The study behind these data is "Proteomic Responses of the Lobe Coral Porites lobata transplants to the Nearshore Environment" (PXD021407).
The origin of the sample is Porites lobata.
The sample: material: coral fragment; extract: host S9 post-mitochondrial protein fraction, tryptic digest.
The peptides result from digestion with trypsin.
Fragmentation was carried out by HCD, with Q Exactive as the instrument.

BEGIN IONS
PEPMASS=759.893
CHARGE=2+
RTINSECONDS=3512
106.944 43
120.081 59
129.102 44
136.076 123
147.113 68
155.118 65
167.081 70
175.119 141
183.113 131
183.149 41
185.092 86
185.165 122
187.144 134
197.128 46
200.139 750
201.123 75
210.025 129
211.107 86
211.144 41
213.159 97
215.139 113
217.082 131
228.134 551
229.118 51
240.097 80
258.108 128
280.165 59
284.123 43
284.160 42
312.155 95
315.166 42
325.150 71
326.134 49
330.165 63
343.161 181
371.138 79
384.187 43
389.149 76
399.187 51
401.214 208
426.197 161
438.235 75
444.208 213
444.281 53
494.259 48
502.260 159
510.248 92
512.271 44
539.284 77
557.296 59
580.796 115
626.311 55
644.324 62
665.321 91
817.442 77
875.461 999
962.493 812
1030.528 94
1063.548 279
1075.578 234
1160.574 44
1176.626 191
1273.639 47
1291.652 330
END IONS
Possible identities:
* NLDTLSPIYTPER: 0.99
Molecular formula: C67H107N17O23
Calculated monoisotopic mass: 1517.7726 Da
Explained intensity: 77%
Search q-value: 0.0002
Observed mass: 1517.771 Da
Order not fixed by the main ion series: N1-L2, P7-I8, P11-E12
Ion assignments: 136.08: immonium Y, 167.08: internal SP-H2O, 175.12: y1, 183.11: internal LS-H2O, 183.15: internal PI-CO, 185.09: internal SP, 187.14: internal TL-CO, 197.13: internal TL-H2O, 200.14: a2, 201.12: internal LS, 211.11: b2-NH3, 211.14: internal PI, 215.14: internal TL, 217.08: internal DT, 228.13: b2, 229.12: internal LD, 312.16: internal LDT-H2O, 315.17: a3, 325.15: b3-H2O, 326.13: b3-NH3, 330.17: internal LDT, 343.16: b3, 384.19: y3-NH3, 401.21: y3, 426.20: b4-H2O, 438.24: y7 2+, 444.21: b4, 502.26: y4, 539.28: b5-H2O, 557.30: b5, 626.31: b6-H2O, 644.32: b6, 665.32: y5, 875.46: y7, 962.49: y8, 1075.58: y9, 1176.63: y10, 1273.64: y11-H2O, 1291.65: y11